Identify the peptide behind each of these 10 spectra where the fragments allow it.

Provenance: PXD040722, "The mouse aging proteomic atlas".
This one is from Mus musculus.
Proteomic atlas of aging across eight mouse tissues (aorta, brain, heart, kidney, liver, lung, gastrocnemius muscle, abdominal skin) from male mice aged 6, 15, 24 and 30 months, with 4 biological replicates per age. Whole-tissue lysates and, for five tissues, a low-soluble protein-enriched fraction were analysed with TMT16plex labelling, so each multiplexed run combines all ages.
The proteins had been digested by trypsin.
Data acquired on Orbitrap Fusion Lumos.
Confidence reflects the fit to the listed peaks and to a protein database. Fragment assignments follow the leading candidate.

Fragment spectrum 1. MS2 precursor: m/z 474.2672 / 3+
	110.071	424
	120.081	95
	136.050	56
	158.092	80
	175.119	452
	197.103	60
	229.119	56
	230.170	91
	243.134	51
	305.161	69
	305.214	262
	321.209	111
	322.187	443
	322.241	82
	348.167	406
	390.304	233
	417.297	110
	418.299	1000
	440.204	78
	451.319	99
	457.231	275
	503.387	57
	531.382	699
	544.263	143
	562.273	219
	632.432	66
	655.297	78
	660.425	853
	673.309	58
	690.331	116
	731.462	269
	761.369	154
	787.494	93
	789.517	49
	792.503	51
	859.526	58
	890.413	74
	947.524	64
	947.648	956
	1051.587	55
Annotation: y1 = 175.119, y2 = 322.187, y4 = 562.273, y5 = 690.331, y6 = 761.369, y7 = 890.413, b1 = 418.299, b2 = 531.382, b3 = 660.425, b4 = 731.462, b5 = 859.526, y1-NH3 = 158.092, y2-NH3 = 305.161, y3-H2O = 457.231, y4-H2O = 544.263, y5-NH3 = 673.309, a1 = 390.304, a2 = 503.387, a3 = 632.432, internal LE = 243.134, immonium H = 110.071, immonium F = 120.081, tag ion = 305.214
Best match: (tmtpro)-LLEAQSH(ox)FR 0.75

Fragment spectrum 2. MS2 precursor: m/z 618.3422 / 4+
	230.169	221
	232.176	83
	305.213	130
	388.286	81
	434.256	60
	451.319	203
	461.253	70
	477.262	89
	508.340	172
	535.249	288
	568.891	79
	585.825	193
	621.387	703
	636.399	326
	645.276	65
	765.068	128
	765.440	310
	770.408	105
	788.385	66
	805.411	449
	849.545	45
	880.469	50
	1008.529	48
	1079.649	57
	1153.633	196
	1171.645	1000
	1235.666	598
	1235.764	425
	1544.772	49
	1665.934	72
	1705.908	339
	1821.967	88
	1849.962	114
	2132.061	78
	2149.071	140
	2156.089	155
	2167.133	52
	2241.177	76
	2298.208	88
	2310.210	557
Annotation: y1 = 451.319, y2 = 508.340, y3 = 621.387, y5 = 765.440, y6 = 880.469, y8 = 1008.529, y12 = 1665.934, b2 = 477.262, b5 = 805.411, b12 = 1705.908, b14 = 1849.962, b5-NH3 = 788.385, a14 = 1821.967, prec 2+ = 1235.666, tag ion = 305.213
Best match: (tmtpro)-GDRGDAGPK(tmtpro)GADGSP(ox)GK(tmtpro) 0.90
PTMs: a TMTpro tag on the N-terminus, a TMTpro tag on K9, oxidation on P15 and a TMTpro tag on K17
Intensity explained: 43%
Residues whose order the peaks leave open: G1-D2, R3-D5, A6-K9, G10-A11, G13-S14

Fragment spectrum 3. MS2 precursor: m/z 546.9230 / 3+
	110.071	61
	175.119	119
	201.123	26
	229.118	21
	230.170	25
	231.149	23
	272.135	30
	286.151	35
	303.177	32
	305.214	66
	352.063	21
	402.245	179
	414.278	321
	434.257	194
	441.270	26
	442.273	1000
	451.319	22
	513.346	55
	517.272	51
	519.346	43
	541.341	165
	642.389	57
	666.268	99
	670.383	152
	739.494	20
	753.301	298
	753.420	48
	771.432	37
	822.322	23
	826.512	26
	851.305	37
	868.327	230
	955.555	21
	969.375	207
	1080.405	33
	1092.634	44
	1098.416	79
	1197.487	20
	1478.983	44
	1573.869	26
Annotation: y1 = 175.119, y2 = 303.177, y3 = 402.245, y4 = 517.272, y5 = 666.268, y6 = 753.301, y7 = 868.327, y8 = 969.375, y9 = 1098.416, y10 = 1197.487, b1 = 442.273, b2 = 541.341, b3 = 670.383, b4 = 771.432, y2-NH3 = 286.151, y7-NH3 = 851.305, y9-H2O = 1080.405, b4-H2O = 753.420, a1 = 414.278, a2 = 513.346, a3 = 642.389, internal VE-CO = 201.123, internal VE = 229.118, internal N[+0.9840]SC[+45.9877] = 352.063, immonium H = 110.071, tag ion = 305.214
Best match: [+304.2071]-HVETN[+0.9840]SC[+45.9877]DVQR 0.90

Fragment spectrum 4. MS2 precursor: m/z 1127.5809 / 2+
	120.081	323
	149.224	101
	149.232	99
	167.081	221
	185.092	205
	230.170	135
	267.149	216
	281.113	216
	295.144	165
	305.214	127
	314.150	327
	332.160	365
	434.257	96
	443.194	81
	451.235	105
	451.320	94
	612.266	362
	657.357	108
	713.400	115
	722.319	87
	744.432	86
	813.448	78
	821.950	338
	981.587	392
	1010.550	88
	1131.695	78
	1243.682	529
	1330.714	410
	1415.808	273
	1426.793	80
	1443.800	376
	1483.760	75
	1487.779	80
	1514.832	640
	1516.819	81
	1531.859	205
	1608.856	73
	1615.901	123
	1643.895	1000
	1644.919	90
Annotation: y2 = 281.113, y5 = 612.266, b1 = 434.257, b3 = 981.587, b5 = 1243.682, b6 = 1330.714, b7 = 1443.800, b8 = 1514.832, b9 2+ = 821.950, y6-H2O = 722.319, b7-H2O 2+ = 713.400, a7 = 1415.808, internal PS-H2O = 167.081, internal PS = 185.092, internal FF-CO = 267.149, internal FF = 295.144, internal PSF-H2O = 314.150, internal PSF = 332.160, immonium F = 120.081, tag ion = 305.214
Best match: (tmtpro)-EK(tmtpro)DFDSLAQPSFFD 0.99
PTMs: a TMTpro tag on the N-terminus and a TMTpro tag on K2
Intensity explained: 67%
Residues whose order the peaks leave open: K2-D3, F4-D5, P10-F12, F13-D14

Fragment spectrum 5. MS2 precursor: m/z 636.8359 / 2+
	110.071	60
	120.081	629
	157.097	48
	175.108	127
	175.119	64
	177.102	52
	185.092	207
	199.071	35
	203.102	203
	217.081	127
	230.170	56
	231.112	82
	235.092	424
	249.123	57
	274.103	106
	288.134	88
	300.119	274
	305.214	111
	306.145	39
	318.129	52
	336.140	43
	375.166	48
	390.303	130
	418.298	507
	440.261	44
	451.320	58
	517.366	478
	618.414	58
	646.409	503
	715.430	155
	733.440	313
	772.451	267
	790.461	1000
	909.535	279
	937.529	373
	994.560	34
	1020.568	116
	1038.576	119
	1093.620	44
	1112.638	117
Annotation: y2 = 235.092, y3 = 336.140, b1 = 418.298, b2 = 517.366, b3 = 646.409, b4 = 733.440, b5 = 790.461, b6 = 937.529, b7 = 1038.576, y2-H2O = 217.081, y3-H2O = 318.129, b4-H2O = 715.430, b5-H2O = 772.451, b7-H2O = 1020.568, a1 = 390.303, a3 = 618.414, a6 = 909.535, internal TT-CO = 175.108, internal TT-H2O = 185.092, internal TT = 203.102, internal FT-H2O = 231.112, internal FT = 249.123, internal ESG = 274.103, internal GFT-H2O = 288.134, internal GFT = 306.145, immonium F = 120.081, tag ion = 305.214
Best match: (tmtpro)-LVESGFTTD 0.99
PTMs: a TMTpro tag on the N-terminus
Intensity explained: 88%
Residues whose order the peaks leave open: T8-D9

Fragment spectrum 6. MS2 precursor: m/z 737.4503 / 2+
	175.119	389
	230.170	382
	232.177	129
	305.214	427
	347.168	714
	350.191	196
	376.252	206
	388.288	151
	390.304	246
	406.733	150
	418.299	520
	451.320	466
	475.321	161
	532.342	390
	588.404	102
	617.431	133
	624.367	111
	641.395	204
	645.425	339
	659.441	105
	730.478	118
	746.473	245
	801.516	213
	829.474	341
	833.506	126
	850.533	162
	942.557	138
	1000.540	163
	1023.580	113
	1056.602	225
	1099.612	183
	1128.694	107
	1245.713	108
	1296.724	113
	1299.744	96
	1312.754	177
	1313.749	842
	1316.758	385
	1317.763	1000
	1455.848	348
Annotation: y1 = 451.320, y2 = 641.395, y4 = 829.474, y5 = 942.557, y6 = 1056.602, b1 = 418.299, b2 = 532.342, b3 = 645.425, b4 = 746.473, b5 = 833.506, b6 = 1023.580, y2-NH3 = 624.367, a1 = 390.304, a3 = 617.431, tag ion = 305.214
Best match: (tmtpro)-LNLTSW(kyn)K(tmtpro) 0.90
PTMs: a TMTpro tag on the N-terminus, oxidation to kynurenine on W6 and a TMTpro tag on K7
Intensity explained: 38%
Residues whose order the peaks leave open: none

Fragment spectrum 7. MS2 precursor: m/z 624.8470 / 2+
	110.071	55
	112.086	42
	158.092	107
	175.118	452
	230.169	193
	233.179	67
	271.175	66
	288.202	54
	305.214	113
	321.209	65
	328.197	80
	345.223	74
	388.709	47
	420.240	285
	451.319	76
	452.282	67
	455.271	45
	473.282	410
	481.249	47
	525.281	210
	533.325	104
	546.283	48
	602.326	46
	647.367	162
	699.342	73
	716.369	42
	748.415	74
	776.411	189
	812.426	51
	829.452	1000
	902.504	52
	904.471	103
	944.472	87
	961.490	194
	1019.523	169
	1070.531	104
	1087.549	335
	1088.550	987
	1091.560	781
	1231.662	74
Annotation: y1 = 175.118, y2 = 288.202, y3 = 345.223, y4 = 473.282, y5 = 602.326, y6 = 716.369, y7 = 829.452, b1 = 420.240, b2 = 533.325, b3 = 647.367, b4 = 776.411, b5 = 904.471, b6 = 961.490, y1-NH3 = 158.092, y2-NH3 = 271.175, y3-NH3 = 328.197, y4-H2O = 455.271, y6-NH3 = 699.342, y7-NH3 = 812.426, b6-NH3 = 944.472, a4 = 748.415, immonium R-NH3 = 112.086, tag ion = 305.214
Best match: (tmtpro)-N(deam)LNEQGLR 0.99
PTMs: a TMTpro tag on the N-terminus and deamidation on N1
Intensity explained: 53%
Residues whose order the peaks leave open: none

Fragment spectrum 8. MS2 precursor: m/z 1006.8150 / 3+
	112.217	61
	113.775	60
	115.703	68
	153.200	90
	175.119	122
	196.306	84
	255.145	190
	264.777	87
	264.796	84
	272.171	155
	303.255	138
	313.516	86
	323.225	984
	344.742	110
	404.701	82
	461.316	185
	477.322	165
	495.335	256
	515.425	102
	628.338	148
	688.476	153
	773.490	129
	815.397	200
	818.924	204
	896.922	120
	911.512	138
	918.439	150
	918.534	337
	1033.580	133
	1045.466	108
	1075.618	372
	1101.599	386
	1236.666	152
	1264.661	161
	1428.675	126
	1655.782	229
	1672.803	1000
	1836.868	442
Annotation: y1 = 175.119, y2 = 272.171, y6 = 628.338, y13 = 1428.675, y15 = 1672.803, y16 2+ = 918.439, b1 = 461.316, b6 = 918.534, y2-NH3 = 255.145, y15-NH3 = 1655.782
Best match: [+304.2071]-RGVVSDNC[+45.9877]YPFSGREQNEASPTPR at M+2 0.70 / [+304.2071]-RGVVSDN[+0.9840]C[+45.9877]YPFSGREQNEASPTPR at M+1 0.20

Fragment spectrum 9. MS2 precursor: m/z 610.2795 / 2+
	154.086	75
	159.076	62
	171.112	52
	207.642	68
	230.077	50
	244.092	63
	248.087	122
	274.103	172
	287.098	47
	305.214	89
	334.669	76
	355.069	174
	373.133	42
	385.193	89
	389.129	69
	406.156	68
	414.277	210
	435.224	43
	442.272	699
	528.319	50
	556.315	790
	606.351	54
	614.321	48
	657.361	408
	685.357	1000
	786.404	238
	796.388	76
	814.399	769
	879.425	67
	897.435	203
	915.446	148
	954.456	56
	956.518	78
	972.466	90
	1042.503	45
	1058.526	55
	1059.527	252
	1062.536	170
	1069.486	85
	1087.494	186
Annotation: y2 = 248.087, y4 = 406.156, b1 = 442.272, b2 = 556.315, b3 = 685.357, b4 = 814.399, b5 = 915.446, b6 = 972.466, b7 = 1087.494, y2-H2O = 230.077, y3-H2O = 287.098, y4-NH3 = 389.129, b4-H2O = 796.388, b5-H2O = 897.435, b6-H2O = 954.456, b7-H2O = 1069.486, a1 = 414.277, a2 = 528.319, a3 = 657.361, a4 = 786.404, internal TG = 159.076, internal NE = 244.092, internal TGD = 274.103, internal NEE = 373.133, tag ion = 305.214
Best match: (tmtpro)-HNEETGDN 0.99
PTMs: a TMTpro tag on the N-terminus
Intensity explained: 81%
Residues whose order the peaks leave open: none

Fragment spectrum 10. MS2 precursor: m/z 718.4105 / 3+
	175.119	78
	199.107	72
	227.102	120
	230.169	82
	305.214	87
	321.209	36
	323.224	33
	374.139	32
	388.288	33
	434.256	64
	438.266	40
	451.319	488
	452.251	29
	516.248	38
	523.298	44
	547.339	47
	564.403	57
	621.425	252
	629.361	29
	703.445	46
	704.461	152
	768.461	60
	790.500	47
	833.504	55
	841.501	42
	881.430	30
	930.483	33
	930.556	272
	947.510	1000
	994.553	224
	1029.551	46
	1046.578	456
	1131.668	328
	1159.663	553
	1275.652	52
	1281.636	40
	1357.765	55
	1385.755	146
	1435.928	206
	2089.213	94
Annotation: y1 = 451.319, y2 = 564.403, y3 = 621.425, y4 = 768.461, y6 = 994.553, b3 = 703.445, b5 = 947.510, b6 = 1046.578, b7 = 1159.663, b9 = 1385.755, y4-CH4SO = 704.461, y5-CH4SO = 833.504, y6-CH4SO = 930.556, b5-NH3 = 930.483, b6-NH3 = 1029.551, a7 = 1131.668, a9 = 1357.765, internal PE-CO = 199.107, internal PE = 227.102, internal PEM(ox) = 374.139, tag ion = 305.214
Best match: (tmtpro)-RLEEDVLPEM(ox)GIK(tmtpro) 0.99
PTMs: a TMTpro tag on the N-terminus, oxidation on M10 and a TMTpro tag on K13
Intensity explained: 81%
Residues whose order the peaks leave open: R1-E3, E4-D5, P8-E9